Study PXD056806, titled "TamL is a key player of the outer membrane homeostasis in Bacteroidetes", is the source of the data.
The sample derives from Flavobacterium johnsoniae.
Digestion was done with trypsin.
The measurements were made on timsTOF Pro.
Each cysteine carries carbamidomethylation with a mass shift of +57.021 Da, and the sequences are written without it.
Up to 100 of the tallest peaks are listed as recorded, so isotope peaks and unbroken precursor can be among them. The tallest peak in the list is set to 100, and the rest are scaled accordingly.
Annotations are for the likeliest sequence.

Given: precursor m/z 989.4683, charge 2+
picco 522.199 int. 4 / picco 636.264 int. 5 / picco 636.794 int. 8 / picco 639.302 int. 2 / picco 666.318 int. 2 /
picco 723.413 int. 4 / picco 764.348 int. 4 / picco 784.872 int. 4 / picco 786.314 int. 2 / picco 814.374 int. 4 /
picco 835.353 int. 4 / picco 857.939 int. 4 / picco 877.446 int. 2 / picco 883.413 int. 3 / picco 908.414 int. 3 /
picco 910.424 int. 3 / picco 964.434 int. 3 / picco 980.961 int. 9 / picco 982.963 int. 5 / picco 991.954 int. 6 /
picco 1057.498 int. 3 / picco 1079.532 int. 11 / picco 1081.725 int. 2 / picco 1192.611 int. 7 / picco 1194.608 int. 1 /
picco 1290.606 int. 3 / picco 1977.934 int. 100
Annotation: 636.264 -> y5 | 764.348 -> y6 +K | 877.446 -> y7 +I | 1079.532 -> y9 +TT | 1192.611 -> y10 +L | 786.314 -> b6 | 784.872 -> y13-NH3 2+ | 980.961 -> precursor-NH3 2+ | 522.199 -> int(QMDF)
Sequences that fit:
- YTQMDFLTTIKDMQDK 90%
Modified residues: none
Chemical formula: C86H136N20O29S2
Precursor error: -0.2 ppm
Matched intensity: 23%
Protein: Tetratricopeptide repeat protein (Fjoh_0660, A5FM68)
Taxon: Flavobacterium johnsoniae